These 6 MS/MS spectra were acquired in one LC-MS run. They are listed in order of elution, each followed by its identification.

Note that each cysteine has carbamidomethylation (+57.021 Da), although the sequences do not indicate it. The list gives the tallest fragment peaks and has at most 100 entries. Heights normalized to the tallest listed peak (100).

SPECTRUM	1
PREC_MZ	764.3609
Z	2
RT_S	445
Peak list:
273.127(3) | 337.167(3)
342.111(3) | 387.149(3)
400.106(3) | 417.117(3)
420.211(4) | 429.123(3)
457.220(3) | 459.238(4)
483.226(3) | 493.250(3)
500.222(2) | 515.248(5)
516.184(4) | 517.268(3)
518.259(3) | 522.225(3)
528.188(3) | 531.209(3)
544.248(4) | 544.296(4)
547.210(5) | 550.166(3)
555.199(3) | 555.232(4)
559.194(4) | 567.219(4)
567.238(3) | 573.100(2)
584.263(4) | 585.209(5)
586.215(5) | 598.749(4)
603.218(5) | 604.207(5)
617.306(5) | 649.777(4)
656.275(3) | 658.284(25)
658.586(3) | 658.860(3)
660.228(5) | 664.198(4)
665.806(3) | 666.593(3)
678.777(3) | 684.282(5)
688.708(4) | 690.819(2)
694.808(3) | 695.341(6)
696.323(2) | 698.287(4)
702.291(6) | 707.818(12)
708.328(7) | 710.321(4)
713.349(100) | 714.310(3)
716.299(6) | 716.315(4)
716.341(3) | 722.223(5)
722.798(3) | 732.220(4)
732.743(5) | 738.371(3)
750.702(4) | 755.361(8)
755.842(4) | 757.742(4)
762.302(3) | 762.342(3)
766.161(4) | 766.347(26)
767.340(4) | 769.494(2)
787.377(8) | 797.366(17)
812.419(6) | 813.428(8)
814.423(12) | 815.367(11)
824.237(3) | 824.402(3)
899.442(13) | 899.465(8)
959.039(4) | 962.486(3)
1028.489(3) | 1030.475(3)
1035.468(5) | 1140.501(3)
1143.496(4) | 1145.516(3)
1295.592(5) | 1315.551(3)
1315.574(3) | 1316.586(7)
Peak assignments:
* 515.248 = y5
* 713.349 = y7 +PT
* 812.419 = y8 +V
* 899.442 = y9 +S
* 1028.489 = y10 +E
* 1143.496 = y11 +D
* 1315.574 = y13 +GD
* 658.284 = y13^2
* 707.818 = y14^2 +V
* 500.222 = b5
* 716.299 = b7 +ES
* 815.367 = b8 +V
* 695.341 = y7-H2O
* 696.323 = y7-NH3
* 649.777 = y13-NH3^2
* 698.287 = b7-H2O
* 797.366 = b8-H2O
* 787.377 = a8
* 755.361 = parent-H2O^2
* 755.842 = parent-NH3^2
* 387.149 = int. VGDD
* 417.117 = int. GDDE
Candidate peptides:
1. IVGDDESVPTGSHSK 99%
Chemical formula: C63H102N18O26
Theoretical neutral mass: 1526.7213 Da
Cleavages seen: 8 of 14
Measured neutral mass: 1526.707 Da
Order taken from the database: G3-D4, P9-T10, G11-K15

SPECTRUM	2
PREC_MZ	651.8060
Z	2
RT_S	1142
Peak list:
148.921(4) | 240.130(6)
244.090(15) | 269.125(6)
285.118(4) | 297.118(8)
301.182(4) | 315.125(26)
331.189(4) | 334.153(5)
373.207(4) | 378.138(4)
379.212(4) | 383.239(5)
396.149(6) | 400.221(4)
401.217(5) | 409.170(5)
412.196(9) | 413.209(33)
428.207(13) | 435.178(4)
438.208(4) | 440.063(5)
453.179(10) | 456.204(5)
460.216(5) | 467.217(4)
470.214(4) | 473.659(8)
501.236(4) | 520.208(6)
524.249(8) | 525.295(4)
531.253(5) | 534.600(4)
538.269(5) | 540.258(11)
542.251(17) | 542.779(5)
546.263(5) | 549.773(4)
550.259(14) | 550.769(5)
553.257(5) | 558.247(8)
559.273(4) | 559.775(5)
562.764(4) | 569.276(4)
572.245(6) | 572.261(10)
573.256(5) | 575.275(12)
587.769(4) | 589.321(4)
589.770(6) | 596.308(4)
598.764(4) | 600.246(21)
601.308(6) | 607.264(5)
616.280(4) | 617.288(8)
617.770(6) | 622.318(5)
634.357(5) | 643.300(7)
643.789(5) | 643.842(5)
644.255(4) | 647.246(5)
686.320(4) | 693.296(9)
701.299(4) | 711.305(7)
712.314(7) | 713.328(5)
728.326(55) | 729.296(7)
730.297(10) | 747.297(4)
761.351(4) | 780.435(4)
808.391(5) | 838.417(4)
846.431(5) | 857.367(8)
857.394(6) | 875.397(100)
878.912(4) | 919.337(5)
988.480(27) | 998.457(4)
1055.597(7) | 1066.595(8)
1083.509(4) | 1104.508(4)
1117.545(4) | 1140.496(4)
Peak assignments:
* 413.209 = y3 +HEK
* 542.251 = y4 +E
* 728.326 = y5 +W
* 875.397 = y6 +F
* 438.208 = y6^2
* 988.480 = y7 +I
* 616.280 = y9^2 +DQ
* 315.125 = b3 +ADQ
* 428.207 = b4 +I
* 575.275 = b5 +F
* 761.351 = b6 +W
* 524.249 = y4-H2O
* 711.305 = y5-NH3
* 857.394 = y6-H2O
* 549.773 = y8-H2O^2
* 550.259 = y8-NH3^2
* 297.118 = b3-H2O
* 558.247 = b5-NH3
* 244.090 = int. DQ
* 334.153 = int. FW
* 378.138 = int. EHE-H2O
* 396.149 = int. EHE
* 453.179 = int. WEH
* 600.246 = int. FWEH
Candidate peptides:
1. ADQIFWEHEK 99%
Chemical formula: C60H83N15O18
Theoretical neutral mass: 1301.6041 Da
Cleavages seen: 6 of 9
Measured neutral mass: 1301.597 Da
Order taken from the database: D2-Q3, H8-K10

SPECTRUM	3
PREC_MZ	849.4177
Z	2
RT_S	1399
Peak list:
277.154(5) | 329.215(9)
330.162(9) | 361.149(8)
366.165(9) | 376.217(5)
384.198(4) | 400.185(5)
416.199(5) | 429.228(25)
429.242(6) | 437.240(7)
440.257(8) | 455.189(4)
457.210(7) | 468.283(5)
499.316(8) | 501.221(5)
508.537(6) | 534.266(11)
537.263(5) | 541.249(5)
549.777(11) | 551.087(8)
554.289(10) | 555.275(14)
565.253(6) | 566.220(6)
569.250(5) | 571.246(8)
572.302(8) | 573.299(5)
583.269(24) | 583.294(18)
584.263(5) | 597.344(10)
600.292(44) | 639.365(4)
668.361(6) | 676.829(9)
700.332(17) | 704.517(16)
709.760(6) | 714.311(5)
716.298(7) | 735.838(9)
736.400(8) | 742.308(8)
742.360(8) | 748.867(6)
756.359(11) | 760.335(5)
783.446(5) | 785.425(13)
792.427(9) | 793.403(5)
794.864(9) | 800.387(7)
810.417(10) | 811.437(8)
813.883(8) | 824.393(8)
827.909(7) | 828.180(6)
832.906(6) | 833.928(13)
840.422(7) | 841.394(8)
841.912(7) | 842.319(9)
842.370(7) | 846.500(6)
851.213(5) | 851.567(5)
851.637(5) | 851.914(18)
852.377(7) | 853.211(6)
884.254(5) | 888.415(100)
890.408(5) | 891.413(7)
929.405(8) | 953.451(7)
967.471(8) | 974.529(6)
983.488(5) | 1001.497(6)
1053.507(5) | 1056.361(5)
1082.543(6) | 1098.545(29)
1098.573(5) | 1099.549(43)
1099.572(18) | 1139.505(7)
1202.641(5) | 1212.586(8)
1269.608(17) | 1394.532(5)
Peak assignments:
* 534.266 = y4
* 888.415 = y7 +PEQ
* 1001.497 = y8 +L
* 1098.545 = y9 +P
* 549.777 = y9^2
* 1212.586 = y10 +N
* 1269.608 = y11 +G
* 429.228 = b4
* 600.292 = b6 +GN
* 983.488 = y8-H2O
* 583.269 = b6-NH3
* 793.403 = b8-NH3
* 840.422 = parent-H2O^2
* 330.162 = int. SLE
* 742.308 = int. PEQSYH
Candidate peptides:
1. VSLEGNPLPEQSYHK 90%
Chemical formula: C75H116N20O25
Theoretical neutral mass: 1696.8420 Da
Cleavages seen: 6 of 14
Measured neutral mass: 1696.821 Da
Order taken from the database: V1-E4, P9-Q11, S12-K15

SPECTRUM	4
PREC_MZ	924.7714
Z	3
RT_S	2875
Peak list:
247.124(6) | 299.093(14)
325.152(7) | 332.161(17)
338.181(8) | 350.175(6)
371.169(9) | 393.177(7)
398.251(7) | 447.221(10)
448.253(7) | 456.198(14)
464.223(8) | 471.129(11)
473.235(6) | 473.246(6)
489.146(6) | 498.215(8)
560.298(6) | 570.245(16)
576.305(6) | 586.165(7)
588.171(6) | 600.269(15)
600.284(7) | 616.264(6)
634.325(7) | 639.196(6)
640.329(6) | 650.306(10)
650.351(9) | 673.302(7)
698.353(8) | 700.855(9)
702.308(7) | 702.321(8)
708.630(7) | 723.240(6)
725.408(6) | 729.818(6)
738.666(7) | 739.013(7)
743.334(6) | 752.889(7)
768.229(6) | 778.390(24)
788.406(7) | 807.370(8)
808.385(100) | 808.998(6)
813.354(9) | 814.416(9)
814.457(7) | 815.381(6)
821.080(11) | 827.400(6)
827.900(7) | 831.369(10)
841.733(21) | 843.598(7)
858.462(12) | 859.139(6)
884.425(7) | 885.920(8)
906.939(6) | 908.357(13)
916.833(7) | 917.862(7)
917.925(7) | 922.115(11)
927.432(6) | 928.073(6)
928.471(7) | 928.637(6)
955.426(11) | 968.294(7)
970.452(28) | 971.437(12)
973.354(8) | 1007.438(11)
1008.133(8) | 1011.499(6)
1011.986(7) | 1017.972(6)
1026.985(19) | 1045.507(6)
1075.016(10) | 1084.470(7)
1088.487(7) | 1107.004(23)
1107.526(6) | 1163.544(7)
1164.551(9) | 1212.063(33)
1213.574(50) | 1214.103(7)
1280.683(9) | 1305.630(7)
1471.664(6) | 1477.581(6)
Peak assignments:
* 338.181 = y2 +YR
* 1007.438 = y8
* 616.264 = y10^2 +SH
* 827.400 = y14^2
* 884.425 = y15^2 +N
* 970.452 = y17^2 +DG
* 1026.985 = y18^2 +I
* 1107.004 = y19^2 +C
* 1163.544 = y20^2 +L
* 1212.063 = y21^2 +P
* 808.385 = y21^3
* 350.175 = b3 +YSV
* 447.221 = b4 +P
* 560.298 = b5 +L
* 1017.972 = y18-H2O^2
* 332.161 = b3-H2O
* 702.321 = b6-H2O
* 827.900 = y14^2+i
Candidate peptides:
1. YSVPLCIDGNPVLLSHHNVM(ox)GDYR 90%
Chemical formula: C121H186N34O37S2
Theoretical neutral mass: 2771.3160 Da
Cleavages seen: 10 of 23
Measured neutral mass: 2771.292 Da
Order taken from the database: Y1-V3, D8-G9, P11-L14, S15-H16, H17-D22, Y23-R24

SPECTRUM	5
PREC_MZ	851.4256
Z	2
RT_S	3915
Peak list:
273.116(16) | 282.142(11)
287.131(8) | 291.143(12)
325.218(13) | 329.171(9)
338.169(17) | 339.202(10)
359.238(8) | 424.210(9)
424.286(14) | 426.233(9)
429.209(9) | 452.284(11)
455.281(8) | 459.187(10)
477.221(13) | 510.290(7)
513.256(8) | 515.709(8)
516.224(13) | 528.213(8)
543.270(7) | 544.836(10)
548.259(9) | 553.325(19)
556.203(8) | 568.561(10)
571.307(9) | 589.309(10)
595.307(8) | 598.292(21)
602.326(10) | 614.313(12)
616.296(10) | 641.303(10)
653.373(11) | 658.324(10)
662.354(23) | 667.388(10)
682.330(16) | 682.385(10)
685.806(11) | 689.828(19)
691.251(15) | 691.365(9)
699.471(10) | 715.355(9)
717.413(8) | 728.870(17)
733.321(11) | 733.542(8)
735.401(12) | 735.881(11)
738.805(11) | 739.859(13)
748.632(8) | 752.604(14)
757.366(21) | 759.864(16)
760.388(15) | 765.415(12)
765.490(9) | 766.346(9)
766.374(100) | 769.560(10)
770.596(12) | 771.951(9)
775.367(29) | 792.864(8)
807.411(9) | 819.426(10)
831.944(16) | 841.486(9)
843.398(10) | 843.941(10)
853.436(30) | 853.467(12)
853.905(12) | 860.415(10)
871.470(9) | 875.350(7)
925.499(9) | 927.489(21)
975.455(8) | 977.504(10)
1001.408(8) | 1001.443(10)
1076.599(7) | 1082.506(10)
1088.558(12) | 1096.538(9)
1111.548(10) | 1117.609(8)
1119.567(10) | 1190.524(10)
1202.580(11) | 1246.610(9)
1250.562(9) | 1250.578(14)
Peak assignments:
* 589.309 = y4
* 775.367 = y6 +GE
* 1250.578 = y10
* 682.330 = y11^2 +I
* 766.374 = y13^2 +PA
* 339.202 = b4
* 452.284 = b5 +I
* 553.325 = b6 +T
* 927.489 = b9 +QM(ox)V
* 273.116 = y2-NH3
* 757.366 = y6-H2O
* 429.209 = y7-NH3^2
* 1096.538 = b11-NH3
* 424.286 = a5
* 819.426 = parent-CH4SO^2
Candidate peptides:
1. GLPAITQM(ox)VGELWDR 90%
Chemical formula: C75H120N20O23S
Theoretical neutral mass: 1700.8556 Da
Cleavages seen: 6 of 14
Measured neutral mass: 1700.837 Da
Order taken from the database: G1-L2, P3-A4, Q7-V9, G10-E11, L12-R15

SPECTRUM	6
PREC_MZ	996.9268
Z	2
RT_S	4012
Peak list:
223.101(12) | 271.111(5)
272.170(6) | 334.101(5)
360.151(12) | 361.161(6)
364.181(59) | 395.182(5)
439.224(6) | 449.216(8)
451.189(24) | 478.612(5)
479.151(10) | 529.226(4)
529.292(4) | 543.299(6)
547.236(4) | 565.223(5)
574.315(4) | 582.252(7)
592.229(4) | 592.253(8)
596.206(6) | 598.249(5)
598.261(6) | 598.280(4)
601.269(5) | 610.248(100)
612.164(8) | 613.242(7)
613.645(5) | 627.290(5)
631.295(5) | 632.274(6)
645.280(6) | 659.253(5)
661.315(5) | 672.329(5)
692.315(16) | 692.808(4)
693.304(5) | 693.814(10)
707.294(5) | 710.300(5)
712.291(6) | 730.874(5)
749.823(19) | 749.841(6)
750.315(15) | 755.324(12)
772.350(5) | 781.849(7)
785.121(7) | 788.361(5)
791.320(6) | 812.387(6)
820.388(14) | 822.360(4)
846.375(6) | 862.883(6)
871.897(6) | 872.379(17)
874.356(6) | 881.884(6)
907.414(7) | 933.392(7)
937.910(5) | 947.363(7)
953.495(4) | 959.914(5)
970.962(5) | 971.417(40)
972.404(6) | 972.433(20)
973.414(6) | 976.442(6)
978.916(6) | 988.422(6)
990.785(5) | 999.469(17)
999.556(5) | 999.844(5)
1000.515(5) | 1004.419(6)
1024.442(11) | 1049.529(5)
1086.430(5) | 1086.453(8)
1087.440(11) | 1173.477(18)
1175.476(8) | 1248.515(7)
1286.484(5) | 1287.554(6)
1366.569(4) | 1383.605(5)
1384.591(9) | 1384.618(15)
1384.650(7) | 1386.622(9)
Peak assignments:
* 451.189 = y4
* 598.261 = y5 +F
* 874.356 = y7 +EF
* 971.417 = y8 +P
* 1086.453 = y9 +D
* 1173.477 = y10 +S
* 1383.605 = y12 +PI
* 692.315 = y12^2
* 749.823 = y13^2 +D
* 871.897 = y15^2 +LM
* 364.181 = b3 +SYL
* 610.248 = b5 +MD
* 707.294 = b6 +P
* 820.388 = b7 +I
* 907.414 = b8 +S
* 1248.515 = b11 +DPE
* 1366.569 = y12-NH3
* 862.883 = y15-H2O^2
* 592.253 = b5-H2O
* 1004.419 = b9-H2O
* 582.252 = a5
* 988.422 = parent-NH3^2
Candidate peptides:
1. SYLMDPISDPEFFGSCK 99%
Chemical formula: C89H129N19O29S2
Theoretical neutral mass: 1991.8645 Da
Cleavages seen: 12 of 16
Measured neutral mass: 1991.839 Da
Order taken from the database: S1-Y2, G14-K17

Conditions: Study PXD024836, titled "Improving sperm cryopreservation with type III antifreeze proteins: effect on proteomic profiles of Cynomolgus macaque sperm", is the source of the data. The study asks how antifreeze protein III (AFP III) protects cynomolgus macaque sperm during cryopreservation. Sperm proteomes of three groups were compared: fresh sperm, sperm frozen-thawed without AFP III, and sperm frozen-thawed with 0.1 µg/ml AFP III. Conditions of this sample: organism: Macaca fascicularis; material: sperm. The proteins were cleaved with trypsin. Acquisition was done on timsTOF Pro.